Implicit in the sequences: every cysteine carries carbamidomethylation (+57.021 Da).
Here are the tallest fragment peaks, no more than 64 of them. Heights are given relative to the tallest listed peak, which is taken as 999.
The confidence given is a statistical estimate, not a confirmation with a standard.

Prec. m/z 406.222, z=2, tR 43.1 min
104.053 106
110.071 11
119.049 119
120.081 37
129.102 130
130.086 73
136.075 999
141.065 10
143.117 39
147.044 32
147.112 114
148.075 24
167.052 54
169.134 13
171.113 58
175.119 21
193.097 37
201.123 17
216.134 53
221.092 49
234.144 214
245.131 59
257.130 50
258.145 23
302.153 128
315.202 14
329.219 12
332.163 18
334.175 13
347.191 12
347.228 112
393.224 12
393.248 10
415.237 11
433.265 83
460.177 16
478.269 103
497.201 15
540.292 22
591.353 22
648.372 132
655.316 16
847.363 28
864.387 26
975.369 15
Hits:
* YGIMLSK 0.99
Molecular formula: C37H62N8O10S
Backbone bonds with an ion: 6 of 6
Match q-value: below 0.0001
Source protein: Band 7 domain-containing protein (HMPREF9195_01423, A0AA87NLM6)
Residues: 33-39
Residues whose order the peaks leave open: none
Peak annotations:
104.053 106 Imm-M
110.071 11 n/a
119.049 119 n/a
120.081 37 n/a
129.102 130 y(1)-H2O
130.086 73 y(1)-NH3
136.075 999 Imm-Y
141.065 10 n/a
143.117 39 internal GI-CO
147.044 32 n/a
147.112 114 y(1)
148.075 24 n/a
167.052 54 n/a
169.134 13 n/a
171.113 58 internal GI
175.119 21 n/a
193.097 37 a(2)
201.123 17 internal LS
216.134 53 y(2)-H2O
221.092 49 b(2)
234.144 214 y(2)
245.131 59 internal IM
257.130 50 n/a
258.145 23 n/a
302.153 128 internal GIM
315.202 14 n/a
329.219 12 y(3)-H2O
332.163 18 internal MLS
334.175 13 b(3)
347.191 12 n/a
347.228 112 y(3)
393.224 12 n/a
393.248 10 n/a
415.237 11 internal GIML
433.265 83 n/a
460.177 16 n/a
478.269 103 y(4)
497.201 15 n/a
540.292 22 n/a
591.353 22 y(5)
648.372 132 y(6)
655.316 16 n/a
847.363 28 n/a
864.387 26 n/a
975.369 15 n/a

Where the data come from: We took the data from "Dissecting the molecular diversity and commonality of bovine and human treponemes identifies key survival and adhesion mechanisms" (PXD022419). Sample details: material: cell pellet. Digestion was done with trypsin. Data were collected on Q Exactive.